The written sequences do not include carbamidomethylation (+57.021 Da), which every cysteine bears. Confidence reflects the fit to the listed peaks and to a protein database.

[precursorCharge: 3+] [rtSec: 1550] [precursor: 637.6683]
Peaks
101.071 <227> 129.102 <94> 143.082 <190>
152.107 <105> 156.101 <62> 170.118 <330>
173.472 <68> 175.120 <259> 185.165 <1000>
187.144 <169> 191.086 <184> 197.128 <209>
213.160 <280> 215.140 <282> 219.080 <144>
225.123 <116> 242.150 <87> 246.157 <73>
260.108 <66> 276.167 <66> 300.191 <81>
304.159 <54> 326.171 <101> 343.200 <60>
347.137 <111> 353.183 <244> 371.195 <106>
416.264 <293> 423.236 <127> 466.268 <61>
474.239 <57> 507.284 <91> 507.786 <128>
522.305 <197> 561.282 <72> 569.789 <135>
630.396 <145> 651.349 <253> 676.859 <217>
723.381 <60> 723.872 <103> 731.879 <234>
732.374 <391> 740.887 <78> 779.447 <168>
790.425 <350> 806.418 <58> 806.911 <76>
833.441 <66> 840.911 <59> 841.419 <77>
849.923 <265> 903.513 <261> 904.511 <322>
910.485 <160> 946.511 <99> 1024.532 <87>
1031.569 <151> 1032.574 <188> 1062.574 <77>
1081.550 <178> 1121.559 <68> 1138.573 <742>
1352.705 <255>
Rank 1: VISMQK[+86.0368]GGNMKEVFTR
How sure: 90%
Could also be: -
Modified residues: hydroxyisobutyrylation on K6
Molecular formula: C82H139N23O25S2
Mass error: +4.0 ppm
Explained intensity: 57%
Protein: Creatine kinase B-type (Ckb, Q04447)
Organism: Mus musculus
Neutral mass: 1909.983 Da
Order not shown by the fragments: V1-I2
Identified fragments: 175.120 = y1, 276.167 = y2, 423.236 = y3, 522.305 = y4, 651.349 = y5, 779.447 = y6, 910.485 = y7, 1024.532 = y8, 1081.550 = y9, 1138.573 = y10, 569.789 = y10(2+), 1352.705 = y11, 676.859 = y11(2+), 740.887 = y12(2+), 849.923 = y14(2+), 213.160 = b2, 300.191 = b3, 1121.559 = y10-NH3, 561.282 = y10-NH3(2+), 731.879 = y12-H2O(2+), 732.374 = y12-NH3(2+), 840.911 = y14-H2O(2+), 841.419 = y14-NH3(2+), 185.165 = a2, 191.086 = int(SM-CO), 219.080 = int(SM), 260.108 = int(MQ), 343.200 = int(QK[+86.0368]), 347.137 = int(SMQ), 474.239 = int(MQK[+86.0368]), 101.071 = immonium Q

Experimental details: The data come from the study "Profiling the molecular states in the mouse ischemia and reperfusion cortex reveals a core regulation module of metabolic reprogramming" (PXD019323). The origin of the sample is Mus musculus. The digestion used trypsin. Instrument: Q Exactive Plus; fragmentation: HCD.